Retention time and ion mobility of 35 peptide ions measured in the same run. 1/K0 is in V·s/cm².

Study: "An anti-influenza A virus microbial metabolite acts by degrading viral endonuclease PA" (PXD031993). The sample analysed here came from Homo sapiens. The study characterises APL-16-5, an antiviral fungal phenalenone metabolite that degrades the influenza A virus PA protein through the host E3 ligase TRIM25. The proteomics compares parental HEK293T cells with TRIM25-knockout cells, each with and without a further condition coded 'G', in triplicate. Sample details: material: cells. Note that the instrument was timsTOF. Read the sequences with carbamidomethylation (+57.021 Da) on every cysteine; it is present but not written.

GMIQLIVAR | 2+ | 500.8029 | 56.5 min | 0.867
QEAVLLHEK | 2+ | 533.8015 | 13.9 min | 0.904
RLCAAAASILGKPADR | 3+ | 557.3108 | 28.1 min | 0.930
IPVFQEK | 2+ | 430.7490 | 28.0 min | 0.789
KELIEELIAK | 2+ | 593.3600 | 48.5 min | 0.925
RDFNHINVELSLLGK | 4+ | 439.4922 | 53.2 min | 0.771
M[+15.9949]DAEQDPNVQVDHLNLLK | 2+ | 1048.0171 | 46.3 min | 1.211
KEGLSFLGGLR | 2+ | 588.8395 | 47.5 min | 0.912
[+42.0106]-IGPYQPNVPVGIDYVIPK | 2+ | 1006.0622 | 80.6 min | 1.193
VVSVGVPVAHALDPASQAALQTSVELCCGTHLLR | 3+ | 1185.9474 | 75.3 min | 1.302
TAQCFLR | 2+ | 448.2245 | 20.9 min | 0.795
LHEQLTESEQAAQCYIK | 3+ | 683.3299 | 34.2 min | 0.905
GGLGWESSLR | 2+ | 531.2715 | 40.1 min | 0.885
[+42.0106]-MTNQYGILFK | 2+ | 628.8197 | 73.9 min | 0.957
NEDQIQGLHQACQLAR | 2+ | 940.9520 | 28.0 min | 1.153
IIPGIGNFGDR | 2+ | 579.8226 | 50.2 min | 0.905
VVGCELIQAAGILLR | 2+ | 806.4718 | 84.6 min | 1.072
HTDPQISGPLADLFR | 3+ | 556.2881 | 68.7 min | 0.900
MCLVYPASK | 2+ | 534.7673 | 34.3 min | 0.874
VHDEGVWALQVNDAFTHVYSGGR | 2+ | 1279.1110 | 64.0 min | 1.331
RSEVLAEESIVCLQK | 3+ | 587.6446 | 42.0 min | 0.904
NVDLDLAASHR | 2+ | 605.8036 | 26.5 min | 0.951
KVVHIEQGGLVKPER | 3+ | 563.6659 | 12.8 min | 0.885
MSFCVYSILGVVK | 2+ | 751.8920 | 83.0 min | 1.026
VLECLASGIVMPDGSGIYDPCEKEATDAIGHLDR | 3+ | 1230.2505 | 70.7 min | 1.142
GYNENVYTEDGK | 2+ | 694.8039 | 15.7 min | 0.956
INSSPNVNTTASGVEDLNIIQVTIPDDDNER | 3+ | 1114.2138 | 73.6 min | 1.058
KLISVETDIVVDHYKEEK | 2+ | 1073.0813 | 36.9 min | 1.261
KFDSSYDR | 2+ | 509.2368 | 8.0 min | 0.851
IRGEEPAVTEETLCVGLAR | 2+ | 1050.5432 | 45.7 min | 1.216
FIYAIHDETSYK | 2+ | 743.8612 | 33.1 min | 1.048
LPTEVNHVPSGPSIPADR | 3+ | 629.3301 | 34.7 min | 0.847
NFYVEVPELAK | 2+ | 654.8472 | 61.0 min | 0.970
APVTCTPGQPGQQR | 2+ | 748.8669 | 10.6 min | 0.997
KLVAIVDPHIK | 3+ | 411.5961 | 29.5 min | 0.775